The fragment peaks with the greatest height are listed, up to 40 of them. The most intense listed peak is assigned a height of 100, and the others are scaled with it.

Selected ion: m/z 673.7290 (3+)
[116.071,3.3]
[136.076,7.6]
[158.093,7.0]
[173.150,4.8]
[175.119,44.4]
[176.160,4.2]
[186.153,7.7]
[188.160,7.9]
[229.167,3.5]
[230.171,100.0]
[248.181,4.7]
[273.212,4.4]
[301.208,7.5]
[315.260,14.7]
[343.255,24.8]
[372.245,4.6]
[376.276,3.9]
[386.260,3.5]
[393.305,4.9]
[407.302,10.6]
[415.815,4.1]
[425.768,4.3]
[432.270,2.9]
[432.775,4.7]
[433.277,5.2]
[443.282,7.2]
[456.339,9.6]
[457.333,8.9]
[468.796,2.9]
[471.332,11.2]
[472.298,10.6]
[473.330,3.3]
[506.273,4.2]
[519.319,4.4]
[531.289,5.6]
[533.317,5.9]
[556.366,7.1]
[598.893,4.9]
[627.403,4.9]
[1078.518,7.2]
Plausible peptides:
#1 (tmt)-ILK(tmt)QPGTYEQLDR (99%)
Elemental formula: C85[13C]8H153N21[15N]2O26 | Calculated mass: 2018.1566 Da | Share of listed intensity explained: 63% | Backbone bonds with an ion: 7 of 12 | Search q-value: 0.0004 | Observed mass: 2018.165 Da | Stretches of unproven order: P5-T7, Y8-E9, Q10-D12
Fragment matches:
| m/z | ion |
|---|---|
| 136.08 | Imm-Y |
| 158.09 | y1-NH3 |
| 175.12 | y1 |
| 230.17 | tag ion |
| 315.26 | a1 |
| 343.26 | b1 |
| 407.30 | b3(2+) |
| 456.34 | b2 |
| 471.33 | b4(2+) |
| 531.29 | y4 |
| 598.89 | b7(2+) |
| 1078.52 | y9 |

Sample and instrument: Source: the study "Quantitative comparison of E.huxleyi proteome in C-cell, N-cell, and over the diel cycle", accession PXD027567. The sample was obtained from Emiliania huxleyi. The digest was prepared with trypsin. The instrument was Q Exactive HF, and the fragmentation method was HCD.